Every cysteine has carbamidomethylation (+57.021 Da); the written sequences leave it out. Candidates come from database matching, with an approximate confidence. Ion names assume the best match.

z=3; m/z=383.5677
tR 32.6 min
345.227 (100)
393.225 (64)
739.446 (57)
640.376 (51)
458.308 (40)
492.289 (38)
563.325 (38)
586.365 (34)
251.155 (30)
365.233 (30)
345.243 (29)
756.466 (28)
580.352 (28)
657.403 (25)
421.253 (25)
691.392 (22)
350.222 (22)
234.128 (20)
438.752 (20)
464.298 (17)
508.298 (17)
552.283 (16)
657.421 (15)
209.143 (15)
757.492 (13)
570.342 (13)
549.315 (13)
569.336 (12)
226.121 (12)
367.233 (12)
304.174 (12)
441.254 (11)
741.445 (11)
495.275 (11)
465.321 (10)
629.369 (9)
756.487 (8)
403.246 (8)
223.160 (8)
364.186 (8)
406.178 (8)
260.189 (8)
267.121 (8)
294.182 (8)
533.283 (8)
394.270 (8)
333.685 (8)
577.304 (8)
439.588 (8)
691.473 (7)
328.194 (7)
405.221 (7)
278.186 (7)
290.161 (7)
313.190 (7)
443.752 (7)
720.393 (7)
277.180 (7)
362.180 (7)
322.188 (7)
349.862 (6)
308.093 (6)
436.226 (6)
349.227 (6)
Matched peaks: y3 345.227; b4 393.225; y7-17 739.446; y6-17 640.376; y4 458.308; b5 492.289; b6 563.325; y5 586.365; y7 756.466; y6 657.403; internal ALHV 421.253; b7 691.392; y8-17^2 438.752; a5 464.298; y5-17 569.336; y3-17 328.194; b9-17^2 443.752; internal ALH 322.188; internal HVAQ 436.226
Proposed peptides:
1. AALHVAQIVAR - high, 99%
Precursor mass error: -1.1 ppm; Share of listed intensity explained: 53%; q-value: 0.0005; Measured neutral mass: 1147.681 Da

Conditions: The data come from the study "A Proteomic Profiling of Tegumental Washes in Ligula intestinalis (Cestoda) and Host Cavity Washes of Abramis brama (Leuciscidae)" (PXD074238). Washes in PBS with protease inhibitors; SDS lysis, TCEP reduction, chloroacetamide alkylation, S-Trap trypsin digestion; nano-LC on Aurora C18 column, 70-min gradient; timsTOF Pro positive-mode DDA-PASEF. Sample conditions: extract: PBS wash with protease inhibitors. Protein cleavage by trypsin. Instrument used: timsTOF Pro.